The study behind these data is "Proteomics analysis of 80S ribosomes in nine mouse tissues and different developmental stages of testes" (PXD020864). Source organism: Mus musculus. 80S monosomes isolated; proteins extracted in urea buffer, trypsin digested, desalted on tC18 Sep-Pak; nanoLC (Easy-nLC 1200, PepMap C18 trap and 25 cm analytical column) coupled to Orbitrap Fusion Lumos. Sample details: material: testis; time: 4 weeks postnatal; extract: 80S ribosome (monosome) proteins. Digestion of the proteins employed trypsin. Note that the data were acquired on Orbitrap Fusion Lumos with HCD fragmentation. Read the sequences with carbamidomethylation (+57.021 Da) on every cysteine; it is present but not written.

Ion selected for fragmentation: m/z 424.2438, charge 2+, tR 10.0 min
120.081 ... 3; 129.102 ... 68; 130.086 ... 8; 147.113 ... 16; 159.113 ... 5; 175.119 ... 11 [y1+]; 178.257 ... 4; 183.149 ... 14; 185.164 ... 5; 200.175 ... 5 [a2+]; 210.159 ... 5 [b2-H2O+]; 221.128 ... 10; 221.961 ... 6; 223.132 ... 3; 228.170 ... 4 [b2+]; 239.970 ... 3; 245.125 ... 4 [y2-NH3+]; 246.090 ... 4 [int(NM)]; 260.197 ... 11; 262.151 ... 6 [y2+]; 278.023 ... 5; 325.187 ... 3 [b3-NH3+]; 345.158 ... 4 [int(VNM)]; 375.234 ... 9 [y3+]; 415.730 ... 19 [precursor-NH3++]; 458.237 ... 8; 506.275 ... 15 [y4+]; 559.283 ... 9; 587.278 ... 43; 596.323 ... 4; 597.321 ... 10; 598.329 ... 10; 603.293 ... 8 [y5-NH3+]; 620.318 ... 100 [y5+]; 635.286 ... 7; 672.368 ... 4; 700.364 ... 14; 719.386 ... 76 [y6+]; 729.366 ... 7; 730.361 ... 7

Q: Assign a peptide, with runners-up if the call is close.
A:
#1 KVNMISR	confident

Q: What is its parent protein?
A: La-related protein 1 (Larp1, Q6ZQ58), residues 688 to 694.

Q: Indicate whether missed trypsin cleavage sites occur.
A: Total missed: 1 (after K1).

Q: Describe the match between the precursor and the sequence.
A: A theoretical m/z of 424.2446 puts the error at -1.8 ppm.